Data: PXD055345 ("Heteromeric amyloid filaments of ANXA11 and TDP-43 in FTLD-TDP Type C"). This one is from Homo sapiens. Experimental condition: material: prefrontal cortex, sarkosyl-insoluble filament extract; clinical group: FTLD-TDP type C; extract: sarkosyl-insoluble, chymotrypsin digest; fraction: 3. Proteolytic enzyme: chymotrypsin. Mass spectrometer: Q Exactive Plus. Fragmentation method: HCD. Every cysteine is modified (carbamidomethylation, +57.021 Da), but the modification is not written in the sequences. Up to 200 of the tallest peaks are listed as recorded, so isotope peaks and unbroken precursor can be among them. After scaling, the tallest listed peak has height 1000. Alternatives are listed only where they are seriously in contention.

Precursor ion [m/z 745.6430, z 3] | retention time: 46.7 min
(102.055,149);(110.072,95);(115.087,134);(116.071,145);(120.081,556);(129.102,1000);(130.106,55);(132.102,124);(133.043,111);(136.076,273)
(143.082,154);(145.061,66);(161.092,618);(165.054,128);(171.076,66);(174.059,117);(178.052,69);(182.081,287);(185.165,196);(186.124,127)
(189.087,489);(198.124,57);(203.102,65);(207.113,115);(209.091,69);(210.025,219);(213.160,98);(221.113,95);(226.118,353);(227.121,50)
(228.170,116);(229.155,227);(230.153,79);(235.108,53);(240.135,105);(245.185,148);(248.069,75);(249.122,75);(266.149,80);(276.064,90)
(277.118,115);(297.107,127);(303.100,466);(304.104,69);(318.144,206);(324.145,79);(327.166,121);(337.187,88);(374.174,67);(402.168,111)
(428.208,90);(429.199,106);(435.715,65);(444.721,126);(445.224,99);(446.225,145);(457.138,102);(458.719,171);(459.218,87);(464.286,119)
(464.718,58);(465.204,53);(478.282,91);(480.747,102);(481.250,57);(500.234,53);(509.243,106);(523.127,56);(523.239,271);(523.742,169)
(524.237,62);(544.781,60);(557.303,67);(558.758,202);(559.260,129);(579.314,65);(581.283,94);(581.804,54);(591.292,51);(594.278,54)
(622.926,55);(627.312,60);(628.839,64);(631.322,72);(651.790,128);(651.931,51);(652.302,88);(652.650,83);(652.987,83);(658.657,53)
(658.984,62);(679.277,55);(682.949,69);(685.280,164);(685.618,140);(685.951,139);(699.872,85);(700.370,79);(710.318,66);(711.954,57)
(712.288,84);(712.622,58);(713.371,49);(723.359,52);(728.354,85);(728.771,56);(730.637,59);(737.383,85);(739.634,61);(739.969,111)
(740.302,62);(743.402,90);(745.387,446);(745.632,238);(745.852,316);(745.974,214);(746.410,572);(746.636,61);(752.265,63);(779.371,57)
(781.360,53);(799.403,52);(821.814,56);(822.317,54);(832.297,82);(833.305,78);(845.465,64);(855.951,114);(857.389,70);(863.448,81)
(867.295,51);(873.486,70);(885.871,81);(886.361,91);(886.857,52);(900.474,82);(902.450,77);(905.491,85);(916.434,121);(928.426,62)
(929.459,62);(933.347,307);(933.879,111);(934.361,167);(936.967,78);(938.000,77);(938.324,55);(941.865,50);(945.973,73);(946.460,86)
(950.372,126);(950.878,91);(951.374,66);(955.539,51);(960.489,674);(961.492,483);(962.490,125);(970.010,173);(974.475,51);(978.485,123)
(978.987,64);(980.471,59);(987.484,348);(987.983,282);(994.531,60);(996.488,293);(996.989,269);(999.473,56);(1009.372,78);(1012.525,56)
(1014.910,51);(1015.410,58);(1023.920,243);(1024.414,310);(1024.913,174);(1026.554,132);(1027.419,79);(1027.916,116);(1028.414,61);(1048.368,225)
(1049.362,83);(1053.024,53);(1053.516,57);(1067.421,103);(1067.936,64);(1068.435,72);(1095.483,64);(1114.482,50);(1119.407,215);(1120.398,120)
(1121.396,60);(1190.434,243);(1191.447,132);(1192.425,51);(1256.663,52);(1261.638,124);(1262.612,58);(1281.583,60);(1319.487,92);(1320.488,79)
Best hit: TSFEKWHEAADTKSCCDY
Certainty: 99%
PTMs: only the fixed ones
Molecular formula: C95H135N25O34S2
Precursor error: +1.2 ppm
Explained intensity: 32%
Source protein: Dihydropyrimidinase-related protein 1 (CRMP1, Q14194)
Protein positions: 118-135
Species: Homo sapiens
Residues whose order the peaks leave open: F3-E4, K13-C15
Peak annotations: immonium E (102.06), immonium H (110.07), immonium F (120.08), immonium C(cam) (133.04), immonium Y (136.08), a2 (161.09), b2-H2O (171.08), y1 (182.08), b2 (189.09), y2 (297.11), b3-H2O (318.14), y3 (457.14), b7 2+ (458.72), b7 2+ M+1 (459.22), int(SCCD) (523.13), b8 2+ (523.24), b8 2+ M+1 (523.74), b9 2+ (558.76), b9 2+ M+1 (559.26), int(EKWH) (581.28), int(FEKW) (591.29), b10 2+ (594.28), b11 2+ (651.79), y16 3+ (682.95), y17 3+ (711.95), y17 3+ M+1 (712.29), y17 3+ M+2 (712.62), y12 2+ (728.77), precursor-H2O 3+ (739.63), precursor-NH3 3+ (739.97), precursor-NH3 3+ M+1 (740.30), b6 (779.37), y13 2+ (821.81), y13 2+ M+1 (822.32), y6 (832.30), y6 M+1 (833.31), y14 2+ (885.87), b7 (916.43), y7 (933.35), y15-NH3 2+ (941.87), y16-H2O 2+ (1014.91), y16-H2O 2+ M+1 (1015.41), y16 2+ (1023.92), y16 2+ M+1 (1024.41), y16 2+ M+2 (1024.91), b17 2+ (1027.42), b17 2+ M+1 (1027.92), b17 2+ M+2 (1028.41), y8 (1048.37), y8 M+1 (1049.36), y9 (1119.41), y10 (1190.43), y10 M+1 (1191.45), y11 (1319.49), y11 M+1 (1320.49)